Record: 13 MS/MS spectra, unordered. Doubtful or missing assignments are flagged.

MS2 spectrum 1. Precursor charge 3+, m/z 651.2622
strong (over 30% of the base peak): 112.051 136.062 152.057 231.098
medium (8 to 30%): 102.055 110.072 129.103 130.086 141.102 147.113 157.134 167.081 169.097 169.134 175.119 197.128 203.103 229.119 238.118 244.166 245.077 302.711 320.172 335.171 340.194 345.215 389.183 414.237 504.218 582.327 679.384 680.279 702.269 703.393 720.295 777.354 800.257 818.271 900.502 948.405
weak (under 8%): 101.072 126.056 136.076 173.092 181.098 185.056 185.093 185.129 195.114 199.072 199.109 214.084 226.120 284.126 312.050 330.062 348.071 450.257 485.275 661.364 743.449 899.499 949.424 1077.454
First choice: RYS[+79.9663]DSEIDEPPAS[+79.9663]PTK, very likely or RYSDS[+79.9663]EIDEPPAS[+79.9663]PTK, long shot
The site of the modification is ambiguous.
Ion assignments, assuming the first:
y1: 147.113
y3: 345.215
y7: 777.354
y7(2+): 389.183
b2: 320.172
b6: 818.271
y1-18: 129.103
y1-17: 130.086
y4-98: 414.237
y5-98: 485.275
y6-98: 582.327
y7-98: 679.384
y7-98(2+): 340.194
b4-98: 504.218
b6-98: 720.295
b6-18: 800.257
b8-98: 948.405
b9-98: 1077.454
imm E: 102.055
imm Y: 136.076
b8-98 isotope: 949.424

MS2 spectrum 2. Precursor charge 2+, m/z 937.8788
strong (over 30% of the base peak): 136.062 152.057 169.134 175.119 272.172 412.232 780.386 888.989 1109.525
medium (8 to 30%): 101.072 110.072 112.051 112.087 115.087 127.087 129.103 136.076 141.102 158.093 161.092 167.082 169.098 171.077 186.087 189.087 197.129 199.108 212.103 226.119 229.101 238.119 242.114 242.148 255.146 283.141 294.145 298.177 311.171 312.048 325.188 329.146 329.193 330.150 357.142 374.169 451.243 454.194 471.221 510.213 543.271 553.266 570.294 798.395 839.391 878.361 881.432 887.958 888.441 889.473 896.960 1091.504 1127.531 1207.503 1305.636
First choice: TSANPVPMTPAS[+79.9663]MPAS[+79.9663]R, toss-up or TSANPVPMT[+79.9663]PASMPAS[+79.9663]R, toss-up
The site of the modification is ambiguous.
Ion assignments, assuming the first:
y1: 175.119
y4: 510.213
b2: 189.087
b4: 374.169
b5: 471.221
b6: 570.294
b8: 798.395
y1-17: 158.093
y4-98: 412.232
y5-98: 543.271
y8-98: 878.361
y11-98: 1207.503
b2-18: 171.077
b3-18: 242.114
b4-17: 357.142
b5-17: 454.194
b6-17: 553.266
b8-18: 780.386
b9-18: 881.432
a2: 161.092
internal ANP: 283.141
internal NPV: 311.171
internal PMT: 330.150
imm R-17: 112.087

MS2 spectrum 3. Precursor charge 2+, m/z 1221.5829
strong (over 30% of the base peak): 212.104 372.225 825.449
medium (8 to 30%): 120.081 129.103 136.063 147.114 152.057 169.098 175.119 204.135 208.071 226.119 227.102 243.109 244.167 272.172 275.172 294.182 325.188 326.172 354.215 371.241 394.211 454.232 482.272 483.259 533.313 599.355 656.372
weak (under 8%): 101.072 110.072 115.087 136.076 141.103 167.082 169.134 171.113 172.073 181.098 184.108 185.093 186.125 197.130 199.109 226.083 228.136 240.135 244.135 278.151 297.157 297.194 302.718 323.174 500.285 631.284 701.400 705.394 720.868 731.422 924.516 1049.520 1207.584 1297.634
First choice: none found

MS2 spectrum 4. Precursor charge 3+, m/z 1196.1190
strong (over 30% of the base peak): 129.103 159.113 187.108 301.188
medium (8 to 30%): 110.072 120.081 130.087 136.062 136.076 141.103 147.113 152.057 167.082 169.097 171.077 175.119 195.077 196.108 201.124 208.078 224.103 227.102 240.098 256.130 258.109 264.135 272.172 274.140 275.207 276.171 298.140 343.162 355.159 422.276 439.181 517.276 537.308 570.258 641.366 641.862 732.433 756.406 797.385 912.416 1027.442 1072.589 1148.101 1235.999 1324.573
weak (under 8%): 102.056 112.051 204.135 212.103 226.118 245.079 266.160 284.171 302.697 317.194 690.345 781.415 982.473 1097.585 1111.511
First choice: no peptide assigned

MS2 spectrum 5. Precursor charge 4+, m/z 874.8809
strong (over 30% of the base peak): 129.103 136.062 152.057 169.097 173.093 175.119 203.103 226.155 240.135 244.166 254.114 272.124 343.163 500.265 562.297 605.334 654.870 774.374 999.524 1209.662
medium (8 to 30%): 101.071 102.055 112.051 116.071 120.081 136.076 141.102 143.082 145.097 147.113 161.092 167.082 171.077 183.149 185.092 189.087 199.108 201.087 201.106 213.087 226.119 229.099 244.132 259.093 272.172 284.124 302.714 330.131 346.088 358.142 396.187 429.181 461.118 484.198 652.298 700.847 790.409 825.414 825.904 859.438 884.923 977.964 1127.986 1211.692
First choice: no confident match

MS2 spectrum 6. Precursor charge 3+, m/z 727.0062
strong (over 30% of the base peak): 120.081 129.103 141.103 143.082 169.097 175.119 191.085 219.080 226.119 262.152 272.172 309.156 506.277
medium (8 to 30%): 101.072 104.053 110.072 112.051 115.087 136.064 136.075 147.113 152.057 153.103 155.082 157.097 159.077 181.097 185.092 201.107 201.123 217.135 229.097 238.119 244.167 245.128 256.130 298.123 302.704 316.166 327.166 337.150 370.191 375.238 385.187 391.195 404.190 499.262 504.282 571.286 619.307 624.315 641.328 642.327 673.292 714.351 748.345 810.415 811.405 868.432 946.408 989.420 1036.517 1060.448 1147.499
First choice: no confident match

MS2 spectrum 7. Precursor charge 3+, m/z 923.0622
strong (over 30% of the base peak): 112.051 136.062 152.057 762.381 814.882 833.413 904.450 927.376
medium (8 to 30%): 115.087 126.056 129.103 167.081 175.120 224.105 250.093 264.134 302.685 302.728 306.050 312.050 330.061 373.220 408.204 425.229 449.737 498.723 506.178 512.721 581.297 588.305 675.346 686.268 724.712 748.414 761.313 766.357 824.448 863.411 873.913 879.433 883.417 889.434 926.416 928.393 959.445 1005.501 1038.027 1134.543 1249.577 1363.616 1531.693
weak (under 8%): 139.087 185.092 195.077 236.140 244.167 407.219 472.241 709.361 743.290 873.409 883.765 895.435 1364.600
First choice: QGRT[+79.9663]PTGPS[+79.9663]PPPANDETAASSTNPTR, likely or QGRT[+79.9663]PT[+79.9663]GPSPPPANDETAASSTNPTR, long shot or QGRTPT[+79.9663]GPS[+79.9663]PPPANDETAASSTNPTR, long shot
The site of the modification is ambiguous.
Ion assignments, assuming the first:
y1: 175.120
y3: 373.220
y5: 588.305
y6: 675.346
y7: 762.381
y8: 833.413
y9: 904.450
y10: 1005.501
y11: 1134.543
y12: 1249.577
y13: 1363.616
y15: 1531.693
y15(2+): 766.357
y16(2+): 814.882
y17(2+): 863.411
y8-18(2+): 408.204
b4-98: 425.229
b4-17: 506.178
y13 isotope: 1364.600

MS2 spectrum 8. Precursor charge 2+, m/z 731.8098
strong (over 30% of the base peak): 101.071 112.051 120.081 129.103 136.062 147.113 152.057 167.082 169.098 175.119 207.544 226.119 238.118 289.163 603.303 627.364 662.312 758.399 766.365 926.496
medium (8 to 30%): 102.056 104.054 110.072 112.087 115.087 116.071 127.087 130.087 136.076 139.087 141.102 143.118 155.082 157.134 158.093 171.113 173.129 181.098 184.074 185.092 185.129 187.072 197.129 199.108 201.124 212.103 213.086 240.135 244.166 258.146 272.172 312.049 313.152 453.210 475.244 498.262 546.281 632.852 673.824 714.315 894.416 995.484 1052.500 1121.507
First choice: SGVS[+79.9663]GTQYGAWGRG, likely or S[+79.9663]GVSGTQYGAWGRG, long shot
The site of the modification is ambiguous.
Ion assignments, assuming the first:
y3: 289.163
y4: 475.244
y5: 546.281
y6: 603.303
y7: 766.365
y8: 894.416
y9: 995.484
y10: 1052.500
y11-98: 1121.507
b3-18: 226.119
b4-98: 313.152
imm Q: 101.071
imm R-17: 112.087
imm Y: 136.076

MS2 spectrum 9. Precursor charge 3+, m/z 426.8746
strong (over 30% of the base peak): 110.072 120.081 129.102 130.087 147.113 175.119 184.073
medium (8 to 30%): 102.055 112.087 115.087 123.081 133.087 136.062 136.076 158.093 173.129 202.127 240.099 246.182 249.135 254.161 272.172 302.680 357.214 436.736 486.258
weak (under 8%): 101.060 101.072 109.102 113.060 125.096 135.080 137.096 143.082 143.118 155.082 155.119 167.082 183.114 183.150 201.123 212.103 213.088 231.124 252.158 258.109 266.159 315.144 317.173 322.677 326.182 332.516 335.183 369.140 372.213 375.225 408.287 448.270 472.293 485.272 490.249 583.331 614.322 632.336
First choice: KHS[+79.9663]LTEQEVK, likely or KHSLT[+79.9663]EQEVK, long shot
The site of the modification is ambiguous.
Ion assignments, assuming the first:
y1: 147.113
y2: 246.182
y3: 375.225
b2: 266.159
y1-18: 129.102
y1-17: 130.087
y3-18: 357.214
y4-18: 485.272
y4-17: 486.258
y5-18: 614.322
b2-17: 249.135
b3-98: 335.183
b4-98: 448.270
b5-18(2+): 315.144
imm Q: 101.072
imm E: 102.055
imm H: 110.072

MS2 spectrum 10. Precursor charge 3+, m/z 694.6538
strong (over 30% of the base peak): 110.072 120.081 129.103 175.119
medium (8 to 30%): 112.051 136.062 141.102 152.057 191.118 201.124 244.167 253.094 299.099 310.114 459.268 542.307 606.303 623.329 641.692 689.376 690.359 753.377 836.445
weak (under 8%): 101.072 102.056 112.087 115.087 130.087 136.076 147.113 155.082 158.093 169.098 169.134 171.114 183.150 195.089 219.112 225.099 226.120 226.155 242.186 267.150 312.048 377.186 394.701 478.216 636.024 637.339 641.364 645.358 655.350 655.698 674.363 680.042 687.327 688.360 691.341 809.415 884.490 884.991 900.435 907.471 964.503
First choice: not identified

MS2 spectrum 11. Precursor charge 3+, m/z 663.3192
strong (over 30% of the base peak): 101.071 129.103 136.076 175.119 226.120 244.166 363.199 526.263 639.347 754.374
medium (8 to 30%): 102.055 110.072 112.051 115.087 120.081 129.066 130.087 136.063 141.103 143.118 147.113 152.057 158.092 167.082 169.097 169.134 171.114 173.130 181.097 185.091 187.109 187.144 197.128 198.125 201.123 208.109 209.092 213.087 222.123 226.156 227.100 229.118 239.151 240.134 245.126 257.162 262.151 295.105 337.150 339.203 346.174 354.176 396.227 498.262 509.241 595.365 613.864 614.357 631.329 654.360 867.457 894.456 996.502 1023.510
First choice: KQPQLS[+79.9663]ETEIDIYTSR, likely or KQPQLSET[+79.9663]EIDIYTSR, long shot
The site of the modification is ambiguous.
Ion assignments, assuming the first:
y1: 175.119
y2: 262.151
y3: 363.199
y4: 526.263
y5: 639.347
y6: 754.374
y7: 867.457
y8: 996.502
b2: 257.162
y1-17: 158.092
y2-17: 245.126
y3-17: 346.174
y4-17: 509.241
b2-18: 239.151
b2-17: 240.134
b2-18(2+): 120.081
b3-17(2+): 169.097
b9-98: 1023.510
internal QP-28: 198.125
internal ID-28: 201.123
internal QP: 226.120
internal ID: 229.118
internal PQL: 339.203
internal QPQ: 354.176
imm Q: 101.071
imm E: 102.055
imm Y: 136.076

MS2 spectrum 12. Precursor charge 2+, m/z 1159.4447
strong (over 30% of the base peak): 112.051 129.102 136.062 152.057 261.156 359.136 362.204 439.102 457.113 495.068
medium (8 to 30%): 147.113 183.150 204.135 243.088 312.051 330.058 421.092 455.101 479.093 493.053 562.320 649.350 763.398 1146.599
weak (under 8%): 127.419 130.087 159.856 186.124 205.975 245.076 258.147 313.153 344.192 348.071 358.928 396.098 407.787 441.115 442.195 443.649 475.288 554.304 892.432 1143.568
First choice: no confident match

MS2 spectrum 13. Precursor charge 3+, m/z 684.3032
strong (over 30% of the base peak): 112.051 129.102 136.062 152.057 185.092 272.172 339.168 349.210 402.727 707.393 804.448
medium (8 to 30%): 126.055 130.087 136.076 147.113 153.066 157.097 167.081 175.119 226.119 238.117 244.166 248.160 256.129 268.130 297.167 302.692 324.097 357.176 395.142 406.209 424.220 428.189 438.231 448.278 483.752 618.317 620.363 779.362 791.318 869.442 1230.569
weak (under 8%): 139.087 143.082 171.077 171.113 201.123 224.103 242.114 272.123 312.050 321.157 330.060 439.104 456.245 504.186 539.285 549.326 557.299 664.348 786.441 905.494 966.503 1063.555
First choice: GVS[+79.9663]PTPSATS[+79.9663]TTPSATVTTK, toss-up or GVS[+79.9663]PTPSAT[+79.9663]STTPSATVTTK, long shot or GVS[+79.9663]PTPS[+79.9663]ATSTTPSATVTTK, long shot or GVS[+79.9663]PTPSATST[+79.9663]TPSATVTTK, long shot
The site of the modification is ambiguous.
Ion assignments, assuming the first:
y1: 147.113
y2: 248.160
y3: 349.210
y4: 448.278
y5: 549.326
y6: 620.363
y7: 707.393
y8: 804.448
y8(2+): 402.727
y9: 905.494
b2: 157.097
b3: 324.097
y1-17: 130.087
y8-18: 786.441
b2-18: 139.087
b3-98: 226.119
b5-98: 424.220
b5-18: 504.186
a2: 129.102
internal PSA-18: 238.117
internal PSA: 256.129
internal TPSA: 357.176
internal PSATV: 456.245
internal PSATVT: 557.299

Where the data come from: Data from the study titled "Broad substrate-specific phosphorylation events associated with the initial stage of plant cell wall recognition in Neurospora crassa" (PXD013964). Origin (species): Neurospora crassa. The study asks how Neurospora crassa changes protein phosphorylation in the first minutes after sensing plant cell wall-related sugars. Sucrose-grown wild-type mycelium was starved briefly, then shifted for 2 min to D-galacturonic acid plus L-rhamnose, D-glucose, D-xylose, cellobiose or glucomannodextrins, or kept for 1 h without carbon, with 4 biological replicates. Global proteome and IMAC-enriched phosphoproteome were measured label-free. MS/MS acquired on Q Exactive.